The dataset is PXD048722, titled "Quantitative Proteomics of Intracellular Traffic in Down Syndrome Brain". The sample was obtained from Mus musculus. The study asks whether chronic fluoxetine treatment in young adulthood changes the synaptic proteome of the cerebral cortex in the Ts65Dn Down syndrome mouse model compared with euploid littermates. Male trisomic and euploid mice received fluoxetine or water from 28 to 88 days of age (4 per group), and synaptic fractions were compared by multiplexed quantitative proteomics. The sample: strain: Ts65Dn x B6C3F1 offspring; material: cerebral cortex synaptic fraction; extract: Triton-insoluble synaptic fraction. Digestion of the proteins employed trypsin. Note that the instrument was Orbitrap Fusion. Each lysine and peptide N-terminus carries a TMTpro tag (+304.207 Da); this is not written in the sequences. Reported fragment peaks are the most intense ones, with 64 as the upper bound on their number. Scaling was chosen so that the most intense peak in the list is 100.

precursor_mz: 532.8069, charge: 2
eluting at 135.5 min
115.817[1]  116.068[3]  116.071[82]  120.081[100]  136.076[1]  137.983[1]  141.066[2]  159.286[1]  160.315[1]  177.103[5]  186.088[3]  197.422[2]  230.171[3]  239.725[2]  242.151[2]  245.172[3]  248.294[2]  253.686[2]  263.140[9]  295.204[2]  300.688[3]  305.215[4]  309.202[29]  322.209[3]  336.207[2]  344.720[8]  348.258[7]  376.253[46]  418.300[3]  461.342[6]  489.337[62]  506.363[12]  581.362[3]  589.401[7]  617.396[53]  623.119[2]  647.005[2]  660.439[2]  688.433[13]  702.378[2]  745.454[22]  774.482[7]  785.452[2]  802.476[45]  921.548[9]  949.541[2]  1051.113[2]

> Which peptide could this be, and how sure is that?
ALQAGGFP (confidence 99%)

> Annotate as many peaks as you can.
- 116.07: y1
- 120.08: immonium F
- 186.09: internal AGG
- 242.15: internal LQ
- 263.14: y2
- 305.22: tag ion
- 348.26: a1
- 376.25: b1
- 461.34: a2
- 489.34: b2
- 589.40: a3
- 617.40: b3
- 660.44: a4
- 688.43: b4
- 745.45: b5
- 774.48: a6
- 785.45: b6-NH3
- 802.48: b6
- 921.55: a7
- 949.54: b7

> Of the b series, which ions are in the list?
b1, b2, b3, b4, b5, b6 and b7.

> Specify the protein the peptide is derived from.
Dynamin 1 (Dnm1, F6W8Z8), residues 276 to 283.